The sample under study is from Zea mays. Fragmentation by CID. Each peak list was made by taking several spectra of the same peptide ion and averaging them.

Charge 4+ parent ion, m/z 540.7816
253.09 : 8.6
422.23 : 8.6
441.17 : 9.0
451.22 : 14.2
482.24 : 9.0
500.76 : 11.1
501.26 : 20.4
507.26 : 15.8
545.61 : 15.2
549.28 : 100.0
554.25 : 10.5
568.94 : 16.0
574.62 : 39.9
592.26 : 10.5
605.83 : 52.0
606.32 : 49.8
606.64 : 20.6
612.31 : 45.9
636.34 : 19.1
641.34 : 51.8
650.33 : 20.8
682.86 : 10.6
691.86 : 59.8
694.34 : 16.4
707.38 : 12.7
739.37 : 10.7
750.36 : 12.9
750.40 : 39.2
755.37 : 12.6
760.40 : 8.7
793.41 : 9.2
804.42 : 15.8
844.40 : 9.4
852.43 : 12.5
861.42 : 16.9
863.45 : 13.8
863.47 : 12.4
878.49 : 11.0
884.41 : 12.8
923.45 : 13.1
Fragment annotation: 451.22 -> y8(2+); 500.76 -> y9(2+); 549.28 -> y10(2+); 605.83 -> y11(2+); 641.34 -> y12(2+); 691.86 -> y13(2+); 760.40 -> y14(2+); 507.26 -> y14(3+); 545.61 -> y15(3+); 861.42 -> y16(2+); 574.62 -> y16(3+); 612.31 -> y17(3+); 755.37 -> y7-NH3; 884.41 -> y8-NH3; 682.86 -> y13-H2O(2+); 852.43 -> y16-H2O(2+); 253.09 -> int. DH; 441.17 -> int. SDHT; 606.32 -> y11(2+) M+1
Peptide call: DPIISDHTALPVEASARPDR [0.99]
Modifications: none | Explained intensity: 64% | Bonds covered: 10 of 19